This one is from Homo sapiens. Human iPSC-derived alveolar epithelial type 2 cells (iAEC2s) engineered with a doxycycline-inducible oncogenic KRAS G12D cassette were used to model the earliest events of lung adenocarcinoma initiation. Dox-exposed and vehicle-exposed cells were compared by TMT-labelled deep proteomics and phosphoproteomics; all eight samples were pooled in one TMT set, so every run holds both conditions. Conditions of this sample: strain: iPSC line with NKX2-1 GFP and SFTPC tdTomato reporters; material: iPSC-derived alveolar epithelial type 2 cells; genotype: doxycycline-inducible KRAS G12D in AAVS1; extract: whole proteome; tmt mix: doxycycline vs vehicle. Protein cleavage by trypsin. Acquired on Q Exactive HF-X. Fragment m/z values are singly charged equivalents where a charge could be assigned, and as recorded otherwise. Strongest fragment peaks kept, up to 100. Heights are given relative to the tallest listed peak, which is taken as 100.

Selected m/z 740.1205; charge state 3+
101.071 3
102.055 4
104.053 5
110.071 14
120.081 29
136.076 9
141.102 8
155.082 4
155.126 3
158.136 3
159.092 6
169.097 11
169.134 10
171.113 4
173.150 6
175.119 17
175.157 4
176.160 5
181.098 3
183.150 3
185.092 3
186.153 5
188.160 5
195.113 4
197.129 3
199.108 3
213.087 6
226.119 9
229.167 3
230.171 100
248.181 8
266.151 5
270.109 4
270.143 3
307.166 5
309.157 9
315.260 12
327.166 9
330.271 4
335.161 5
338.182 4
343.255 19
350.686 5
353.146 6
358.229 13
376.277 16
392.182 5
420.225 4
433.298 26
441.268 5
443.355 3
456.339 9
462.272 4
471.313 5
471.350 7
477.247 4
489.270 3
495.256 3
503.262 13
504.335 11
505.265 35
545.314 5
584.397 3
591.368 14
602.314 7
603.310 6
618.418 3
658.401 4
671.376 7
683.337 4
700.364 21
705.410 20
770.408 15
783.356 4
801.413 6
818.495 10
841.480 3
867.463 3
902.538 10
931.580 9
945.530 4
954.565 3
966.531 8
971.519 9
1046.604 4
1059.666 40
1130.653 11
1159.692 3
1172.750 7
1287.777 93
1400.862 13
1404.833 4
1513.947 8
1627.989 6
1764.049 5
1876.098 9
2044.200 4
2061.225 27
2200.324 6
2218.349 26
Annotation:
y1: 376.277
y2: 433.298
y3: 504.335
y4: 591.368
y5: 705.410
y6: 818.495
y7: 931.580
y8: 1046.604
y9: 1159.692
y13: 1876.098
b1: 343.255
b2: 456.339
b5: 1059.666
b6: 1172.750
b7: 1287.777
b8: 1400.862
b9: 1513.947
b10: 1627.989
a1: 315.260
precursor: 2218.349
immonium M: 104.053
cleaved tag: 230.171
Plausible peptides: {"(+229.16)-ILMK(+229.16)DIDILNSAGK(+229.16)": 0.99}
Mods: a TMT 6/10/11-plex tag on the N-terminus, a TMT 6/10/11-plex tag on K4 and a TMT 6/10/11-plex tag on K14
Formula: C91[13C]12H179N20[15N]3O27S
Intensity explained: 46%
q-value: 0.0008
Protein's organism: Homo sapiens
Measured neutral mass: 2217.340 Da